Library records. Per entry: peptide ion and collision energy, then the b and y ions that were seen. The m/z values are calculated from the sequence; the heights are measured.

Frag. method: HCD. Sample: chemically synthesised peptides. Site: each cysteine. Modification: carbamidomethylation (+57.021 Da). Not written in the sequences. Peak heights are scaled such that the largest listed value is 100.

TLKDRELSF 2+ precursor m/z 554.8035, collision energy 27
166.09  19% <y1>, 215.14  24% <b2>, 253.12  22% <y2>
343.23  2% <b3>, 366.20  2% <y3>, 372.21  4% <b6 2+>
428.75  17% <b7 2+>, 447.74  72% <y7 2+>, 458.26  9% <b4>
472.26  31% <b8 2+>, 504.28  19% <y8 2+>, 614.36  3% <b5>
651.35  11% <y5>, 743.40  7% <b6>, 766.37  38% <y6>
856.49  23% <b7>, 894.47  100% <y7>, 943.52  9% <b8>
1007.55  3% <y8>

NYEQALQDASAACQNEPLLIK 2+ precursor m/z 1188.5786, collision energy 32
147.11  15% <y1>, 260.20  21% <y2>, 278.11  61% <b2>
373.28  21% <y3>, 407.16  48% <b3>, 486.36  3% <y4>
535.21  24% <b4>, 583.42  100% <y5>, 606.25  66% <b5>
712.46  12% <y6>, 719.34  20% <b6>, 826.50  15% <y7>
847.39  6% <b7>, 954.56  9% <y8>, 962.42  5% <b8>
1033.46  4% <b9>, 1114.59  25% <y9>, 1120.49  1% <b10>
1185.63  30% <y10>, 1191.53  1% <b11>, 1256.67  22% <y11>
1262.56  1% <b12>, 1343.70  29% <y12>, 1414.74  21% <y13>
1529.76  27% <y14>, 1657.82  17% <y15>, 1770.91  12% <y16>
1841.94  7% <y17>, 1970.00  1% <y18>

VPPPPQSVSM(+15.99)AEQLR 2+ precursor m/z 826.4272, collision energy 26
175.12  1% <y1>, 197.13  18% <b2>, 288.20  1% <y2>
294.18  4% <b3>, 391.23  2% <b4>, 416.26  1% <y3>
545.30  1% <y4>, 582.79  1% <y10 2+>, 616.34  1% <y5>
616.35  1% <b6>, 631.31  6% <y11 2+>, 679.84  20% <y12 2+>
728.37  100% <y13 2+>, 776.89  81% <y14 2+>, 802.45  1% <b8>
850.41  1% <y7>, 949.48  1% <y8>, 1036.51  1% <y9>
1036.51  1% <b10>, 1164.57  1% <y10>, 1261.62  4% <y11>
1358.67  9% <y12>, 1455.73  28% <y13>

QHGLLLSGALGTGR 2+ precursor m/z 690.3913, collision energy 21
175.12  6% <y1>, 266.12  51% <b2>, 390.21  33% <y4>
436.23  11% <b4>, 503.29  11% <y5>, 549.31  31% <b5>
626.36  37% <y13 2+>, 631.35  45% <y7>, 718.38  91% <y8>
749.43  11% <b7>, 831.47  68% <y9>, 944.55  63% <y10>
990.57  8% <b10>, 1114.66  100% <y12>

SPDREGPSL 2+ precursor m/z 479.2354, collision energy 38
132.10  27% <y1>, 185.09  17% <b2>, 219.13  5% <y2>
293.14  1% <b5 2+>, 300.12  2% <b3>, 316.19  9% <y3>
321.65  8% <b6 2+>, 370.17  17% <b7 2+>, 373.21  2% <y4>
413.69  2% <b8 2+>, 435.72  14% <y8 2+>, 456.22  12% <b4>
502.25  1% <y5>, 585.26  9% <b5>, 642.28  100% <b6>
658.35  16% <y6>, 739.34  16% <b7>, 773.38  52% <y7>
826.37  17% <b8>, 870.43  17% <y8>

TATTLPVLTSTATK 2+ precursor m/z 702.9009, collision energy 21
147.11  1% <y1>, 173.09  4% <b2>, 248.16  1% <y2>
274.14  4% <b3>, 319.20  1% <y3>, 375.19  4% <b4>
420.25  1% <y4>, 459.27  4% <y9 2+>, 488.27  24% <b5>
507.28  2% <y5>, 515.81  2% <y10 2+>, 566.33  1% <y11 2+>
585.32  1% <b6>, 608.33  3% <y6>, 616.86  9% <y12 2+>
652.38  1% <y13 2+>, 684.39  1% <b7>, 721.41  2% <y7>
797.48  1% <b8>, 820.48  1% <y8>, 898.52  1% <b9>
917.53  100% <y9>, 1030.61  6% <y10>, 1131.66  6% <y11>
1157.64  1% <b12>, 1232.71  5% <y12>, 1258.69  1% <b13>

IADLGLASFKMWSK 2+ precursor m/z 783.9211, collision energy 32
147.11  23% <y1>, 185.13  23% <b2>, 234.14  24% <y2>
300.16  100% <b3>, 413.24  5% <b4>, 420.22  17% <y3>
470.26  30% <b5>, 492.75  4% <y8 2+>, 549.29  4% <y9 2+>
551.26  23% <y4>, 577.80  14% <y10 2+>, 583.34  6% <b6>
634.35  29% <y11 2+>, 654.38  4% <b7>, 679.36  15% <y5>
691.86  20% <y12 2+>, 727.38  24% <y13 2+>, 826.43  16% <y6>
913.46  55% <y7>, 984.50  74% <y8>, 1097.58  24% <y9>
1147.62  8% <b11>, 1154.60  77% <y10>, 1267.69  13% <y11>
1382.71  16% <y12>

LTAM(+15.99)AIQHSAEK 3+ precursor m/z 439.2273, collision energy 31
147.11  81% <y1>, 215.14  45% <b2>, 434.22  50% <y4>
442.24  28% <y8 2+>, 504.25  21% <b5>, 515.75  59% <y9 2+>
551.27  100% <y10 2+>, 571.28  63% <y5>, 601.80  91% <y11 2+>
699.34  54% <y6>, 812.43  47% <y7>, 883.46  94% <y8>

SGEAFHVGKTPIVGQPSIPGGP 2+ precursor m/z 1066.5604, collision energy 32
116.07  6% <y1>, 173.09  21% <y2>, 230.11  11% <y3>
274.10  1% <b3>, 327.17  100% <y4>, 345.14  3% <b4>
440.25  3% <y5>, 492.21  1% <b5>, 527.28  1% <y6>
556.28  1% <b11 2+>, 612.82  1% <b12 2+>, 624.34  7% <y7>
629.27  12% <b6>, 662.36  2% <b13 2+>, 728.34  16% <b7>
754.90  7% <b15 2+>, 785.36  4% <b8>, 803.42  1% <b16 2+>
846.94  4% <b17 2+>, 903.48  2% <b18 2+>, 913.45  5% <b9>
1014.50  5% <b10>, 1111.55  1% <b11>, 1224.64  3% <b12>
1323.71  6% <b13>, 1380.73  2% <b14>, 1508.79  7% <b15>
1787.98  2% <y18>, 1805.95  6% <b18>

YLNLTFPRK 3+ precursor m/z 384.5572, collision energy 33
147.11  5% <y1>, 200.64  4% <y3 2+>, 274.17  6% <y4 2+>
277.15  14% <b2>, 303.21  5% <y2>, 324.70  4% <y5 2+>
381.24  4% <y6 2+>, 391.20  18% <b3>, 400.27  77% <y3>
438.26  5% <y7 2+>, 494.80  2% <y8 2+>, 503.28  2% <b8 2+>
504.28  2% <b4>, 547.34  58% <y4>, 648.38  100% <y5>
761.47  27% <y6>, 875.51  14% <y7>